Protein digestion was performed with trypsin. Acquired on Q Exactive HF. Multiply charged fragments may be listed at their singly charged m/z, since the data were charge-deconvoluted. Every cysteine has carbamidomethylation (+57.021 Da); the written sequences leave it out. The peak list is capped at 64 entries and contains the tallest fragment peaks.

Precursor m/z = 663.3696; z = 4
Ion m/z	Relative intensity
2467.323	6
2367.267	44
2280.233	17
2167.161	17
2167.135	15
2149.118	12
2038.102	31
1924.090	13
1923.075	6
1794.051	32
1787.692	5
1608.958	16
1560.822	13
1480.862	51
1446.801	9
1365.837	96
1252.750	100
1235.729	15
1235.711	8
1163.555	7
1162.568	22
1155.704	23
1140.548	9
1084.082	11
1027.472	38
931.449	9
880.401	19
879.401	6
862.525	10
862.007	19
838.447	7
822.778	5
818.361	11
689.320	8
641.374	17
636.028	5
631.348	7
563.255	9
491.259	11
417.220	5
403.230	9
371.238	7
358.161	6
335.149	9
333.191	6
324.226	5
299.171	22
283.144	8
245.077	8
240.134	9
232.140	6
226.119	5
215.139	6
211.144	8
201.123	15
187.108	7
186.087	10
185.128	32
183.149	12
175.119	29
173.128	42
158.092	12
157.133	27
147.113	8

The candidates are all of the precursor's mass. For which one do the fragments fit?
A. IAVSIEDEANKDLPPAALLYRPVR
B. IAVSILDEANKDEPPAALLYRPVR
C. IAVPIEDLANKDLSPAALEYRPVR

Selected: A, IAVSIEDEANKDLPPAALLYRPVR. Matched ions (b and y): 17 for A, 10 for B and 6 for C.

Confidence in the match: 99%
Ion assignments:
175.119  y1
371.238  y3
1155.704  y10
1252.750  y11
1365.837  y12
1480.862  y13
1608.958  y14
862.007  y15(2+)
1794.051  y16
1923.075  y17
2038.102  y18
2167.161  y19
1084.082  y19(2+)
2367.267  y21
822.778  y22(3+)
185.128  b2
2280.233  b21
158.092  y1-NH3
1235.729  y11-NH3
2149.118  y19-H2O
157.133  a2
173.128  int SI-CO
183.149  int LP-CO
186.087  int AN
187.108  int VS
201.123  int SI
211.144  int LP
240.134  int PAA
245.077  int ED
358.161  int IED
1924.090  y17+i